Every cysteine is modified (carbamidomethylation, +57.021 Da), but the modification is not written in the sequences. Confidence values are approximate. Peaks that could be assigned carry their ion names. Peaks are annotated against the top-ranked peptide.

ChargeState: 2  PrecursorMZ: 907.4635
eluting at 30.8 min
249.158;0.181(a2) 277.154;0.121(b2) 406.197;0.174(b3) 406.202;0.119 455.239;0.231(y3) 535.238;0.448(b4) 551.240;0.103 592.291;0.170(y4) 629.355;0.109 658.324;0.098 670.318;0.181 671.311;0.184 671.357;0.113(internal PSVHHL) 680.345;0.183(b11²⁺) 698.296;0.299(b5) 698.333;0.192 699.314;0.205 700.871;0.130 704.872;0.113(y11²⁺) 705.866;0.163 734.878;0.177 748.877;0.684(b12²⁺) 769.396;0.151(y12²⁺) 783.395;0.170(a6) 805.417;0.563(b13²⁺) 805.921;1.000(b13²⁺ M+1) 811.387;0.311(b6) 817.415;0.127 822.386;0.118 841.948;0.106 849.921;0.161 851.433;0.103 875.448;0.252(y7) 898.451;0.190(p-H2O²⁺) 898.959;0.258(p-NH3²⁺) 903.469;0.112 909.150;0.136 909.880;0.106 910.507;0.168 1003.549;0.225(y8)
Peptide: IYEEYIKPSVHHLW (99%)
Modified residues: none
Molecular formula: C88H124N20O22
Theoretical neutral mass: 1812.9199 Da
Precursor error: -4.1 ppm
Explained intensity: 68%

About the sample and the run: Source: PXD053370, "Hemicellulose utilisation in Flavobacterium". Taxonomy: Flavobacterium sp. F52. Recorded for this sample: strain: DSM2064 (UW101); material: whole cells; medium: minimal A medium with xyloglucan. The peptides result from digestion with trypsin. The spectra were recorded on Orbitrap Fusion.